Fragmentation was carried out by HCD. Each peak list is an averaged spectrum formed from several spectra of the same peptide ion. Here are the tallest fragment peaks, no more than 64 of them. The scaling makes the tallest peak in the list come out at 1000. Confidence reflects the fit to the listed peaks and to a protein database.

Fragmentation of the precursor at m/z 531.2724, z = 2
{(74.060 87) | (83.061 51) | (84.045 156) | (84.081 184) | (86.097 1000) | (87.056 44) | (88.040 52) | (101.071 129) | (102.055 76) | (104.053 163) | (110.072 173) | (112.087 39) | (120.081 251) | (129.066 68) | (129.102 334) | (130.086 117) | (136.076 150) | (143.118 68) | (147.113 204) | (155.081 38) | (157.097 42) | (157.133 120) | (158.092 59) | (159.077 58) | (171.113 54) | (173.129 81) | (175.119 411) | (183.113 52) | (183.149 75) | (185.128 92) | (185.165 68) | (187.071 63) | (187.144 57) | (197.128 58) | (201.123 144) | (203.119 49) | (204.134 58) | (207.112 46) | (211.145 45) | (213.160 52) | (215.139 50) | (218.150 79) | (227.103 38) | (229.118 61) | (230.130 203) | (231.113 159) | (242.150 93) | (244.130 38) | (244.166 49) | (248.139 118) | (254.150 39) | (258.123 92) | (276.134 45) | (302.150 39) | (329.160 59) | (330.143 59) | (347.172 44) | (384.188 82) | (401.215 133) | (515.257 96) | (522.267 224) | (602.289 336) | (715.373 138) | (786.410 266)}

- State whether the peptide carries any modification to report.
  No modification to report.

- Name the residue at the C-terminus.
  Arginine [R].

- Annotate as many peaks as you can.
  imm E-H2O = 84.045 | imm L/I = 86.097 | imm N = 87.056 | a_1 = 101.071 | imm E = 102.055 | imm R-NH3 = 112.087 | imm F = 120.081 | int. AL-CO = 157.133 | y_1-NH3 = 158.092 | int. LS-CO = 173.129 | y_1 = 175.119 | int. LS-H2O = 183.113 | int. AL = 185.128 | int. LS = 201.123 | int. PE = 227.103 | a_2 = 248.139 | b_2 = 276.134 | b_3-H2O = 329.160 | b_3-NH3 = 330.143 | b_3 = 347.172 | y_3-NH3 = 384.188 | y_3 = 401.215 | y_4 = 515.257 | prec-H2O++ = 522.267 | y_5 = 602.289 | y_6 = 715.373 | y_7 = 786.410

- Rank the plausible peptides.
  QFALSNPER
P(correct): 0.99

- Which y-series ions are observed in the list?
  y1, y3, y4, y5, y6 and y7.